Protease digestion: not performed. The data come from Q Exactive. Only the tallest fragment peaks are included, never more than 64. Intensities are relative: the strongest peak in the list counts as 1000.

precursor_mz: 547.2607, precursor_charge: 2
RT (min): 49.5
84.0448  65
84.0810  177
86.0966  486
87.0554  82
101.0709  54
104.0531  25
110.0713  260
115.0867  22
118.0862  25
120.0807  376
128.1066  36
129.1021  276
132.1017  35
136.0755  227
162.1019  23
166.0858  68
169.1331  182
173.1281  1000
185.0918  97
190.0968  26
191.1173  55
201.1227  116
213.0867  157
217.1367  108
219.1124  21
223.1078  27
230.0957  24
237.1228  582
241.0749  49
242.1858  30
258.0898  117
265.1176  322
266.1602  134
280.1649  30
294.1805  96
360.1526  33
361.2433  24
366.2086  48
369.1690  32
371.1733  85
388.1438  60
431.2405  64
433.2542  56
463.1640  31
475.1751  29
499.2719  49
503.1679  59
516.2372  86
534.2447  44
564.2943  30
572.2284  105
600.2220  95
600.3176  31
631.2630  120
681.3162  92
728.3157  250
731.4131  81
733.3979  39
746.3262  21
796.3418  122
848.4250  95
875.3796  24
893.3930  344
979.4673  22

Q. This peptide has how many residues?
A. The peptide is 9 residues long.

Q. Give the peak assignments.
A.
84.0810 → immonium K-NH3
86.0966 → immonium L/I
110.0713 → immonium H
120.0807 → immonium F
166.0858 → y1
173.1281 → a2
185.0918 → internal PD-CO
201.1227 → b2
213.0867 → internal PD
241.0749 → internal CH
266.1602 → internal HK
280.1649 → b3-H2O
294.1805 → y2
360.1526 → internal PDF
369.1690 → internal CHK
388.1438 → internal FCH
431.2405 → y3
463.1640 → internal PDFC
503.1679 → internal DFCH
516.2372 → y4-H2O
534.2447 → y4
600.2220 → internal PDFCH
681.3162 → y5
728.3157 → internal PDFCHK
796.3418 → y6
875.3796 → y7-H2O
893.3930 → y7

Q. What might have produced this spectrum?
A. SLPDFCHKF (99%)

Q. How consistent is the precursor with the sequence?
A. The theoretical m/z is 547.2604, which gives an error of +0.5 ppm.